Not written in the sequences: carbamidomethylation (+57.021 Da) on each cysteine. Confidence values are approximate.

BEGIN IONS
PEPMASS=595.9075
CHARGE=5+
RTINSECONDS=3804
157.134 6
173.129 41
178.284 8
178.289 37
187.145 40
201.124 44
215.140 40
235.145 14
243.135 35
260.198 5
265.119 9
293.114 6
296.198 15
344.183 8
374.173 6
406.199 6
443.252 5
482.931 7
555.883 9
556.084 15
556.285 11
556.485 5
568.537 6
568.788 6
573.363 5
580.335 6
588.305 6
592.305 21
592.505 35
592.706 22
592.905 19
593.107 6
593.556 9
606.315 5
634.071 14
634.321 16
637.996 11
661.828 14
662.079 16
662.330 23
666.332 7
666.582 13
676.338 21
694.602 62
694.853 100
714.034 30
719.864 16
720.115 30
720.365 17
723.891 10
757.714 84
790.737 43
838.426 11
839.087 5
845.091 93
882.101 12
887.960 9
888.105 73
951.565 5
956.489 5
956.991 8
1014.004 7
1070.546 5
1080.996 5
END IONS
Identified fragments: 260.198 [y2 +LK], 187.145 [y3++ +L], 573.363 [y5 +AE], 951.565 [y8 +HQL], 580.335 [y10++ +HA], 723.891 [y13++ +GTE], 482.931 [y13+++], 838.426 [y15++ +ND], 887.960 [y16++ +V], 592.305 [y16+++], 956.489 [y17++ +H], 637.996 [y17+++], 1014.004 [y18++ +D], 676.338 [y18+++], 1070.546 [y19++ +L], 714.034 [y19+++], 757.714 [y20+++ +M], 790.737 [y21+++ +V], 845.091 [y22+++ +Y], 888.105 [y23+++ +E], 555.883 [y24^5 +I], 201.124 [b2 +VT], 443.252 [b4 +IE], 606.315 [b5 +Y], 296.198 [b3-H2O], 588.305 [b5-H2O], 173.129 [a2], 592.505 [prec-NH3^5], 215.140 [int TI], 243.135 [int IE], 265.119 [int EY-CO], 293.114 [int EY], 344.183 [int TIE], 406.199 [int IEY], 556.084 [y24^5 13C], 556.285 [y24^5 13C2], 556.485 [y24^5 13C3], 592.706 [prec-NH3^5 13C], 592.905 [prec-NH3^5 13C2], 593.107 [prec-NH3^5 13C3], 956.991 [y17++ 13C]
Rank 1: VTIEYVMLDHVNDGTEHAHQLAELLK
Posterior probability: 0.99
Modifications: none; Theoretical neutral mass: 2974.4859 Da; Protein: Dual-specificity RNA methyltransferase RlmN (rlmN, Q8XAA4); Protein positions: 275-300; Neutral mass: 2974.501 Da

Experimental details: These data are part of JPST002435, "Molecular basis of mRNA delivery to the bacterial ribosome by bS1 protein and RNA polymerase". In terms of species, the sample is from Escherichia coli. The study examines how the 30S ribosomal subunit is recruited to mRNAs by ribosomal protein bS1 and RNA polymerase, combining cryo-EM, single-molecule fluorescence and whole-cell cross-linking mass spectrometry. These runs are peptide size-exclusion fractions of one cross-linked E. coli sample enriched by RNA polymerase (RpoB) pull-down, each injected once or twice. The proteins had been digested by trypsin. Fragmentation: HCD; instrument: Orbitrap Fusion Lumos.